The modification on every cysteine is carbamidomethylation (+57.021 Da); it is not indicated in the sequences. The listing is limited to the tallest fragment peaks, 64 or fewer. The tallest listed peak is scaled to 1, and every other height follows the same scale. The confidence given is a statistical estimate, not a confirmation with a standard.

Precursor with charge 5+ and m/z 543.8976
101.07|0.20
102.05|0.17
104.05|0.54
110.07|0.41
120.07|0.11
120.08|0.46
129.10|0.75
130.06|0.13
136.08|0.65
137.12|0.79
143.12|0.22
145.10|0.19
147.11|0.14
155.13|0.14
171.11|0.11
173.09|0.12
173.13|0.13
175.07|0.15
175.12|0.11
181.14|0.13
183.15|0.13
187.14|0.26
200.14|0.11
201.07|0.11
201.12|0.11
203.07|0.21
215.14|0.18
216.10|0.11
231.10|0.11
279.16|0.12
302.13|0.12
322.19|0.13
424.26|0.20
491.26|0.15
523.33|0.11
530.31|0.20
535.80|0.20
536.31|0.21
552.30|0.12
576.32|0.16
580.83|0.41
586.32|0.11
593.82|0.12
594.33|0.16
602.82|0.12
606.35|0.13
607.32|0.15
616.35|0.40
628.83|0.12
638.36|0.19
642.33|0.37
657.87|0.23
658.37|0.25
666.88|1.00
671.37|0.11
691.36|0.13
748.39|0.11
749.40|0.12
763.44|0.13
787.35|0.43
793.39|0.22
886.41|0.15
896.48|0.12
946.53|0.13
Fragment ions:
| m/z | ion |
|---|---|
| 147.11 | y1 +K |
| 946.53 | y7 |
| 530.31 | y8++ +L |
| 580.83 | y9++ +T |
| 616.35 | y10++ +A |
| 666.88 | y11++ +T |
| 322.19 | b3 +LAH |
| 607.32 | b6 +EVG |
| 793.39 | b7 +W |
| 642.33 | b11++ |
| 129.10 | y1-H2O |
| 657.87 | y11-H2O++ |
| 491.26 | int. KYQA |
| 101.07 | Q immonium |
| 102.05 | E immonium |
| 110.07 | H immonium |
| 136.08 | Y immonium |
| 658.37 | y11-H2O++ 13C |
Rank 1: LAHEVGWKYQAVTATLEEKRKEK via the M+1 peak
Assignment confidence: 0.90
Intensity explained: 42%
Residues whose order the peaks leave open: L1-H3, E4-G6, K8-A11, E17-E22

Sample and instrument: The specimen is from Homo sapiens. The sample: material: cell lysate; method: SILAC, Q Exactive; silac pair: MCF-10A vs MCF-7. Protein digestion was performed with trypsin. Ions fragmented via HCD.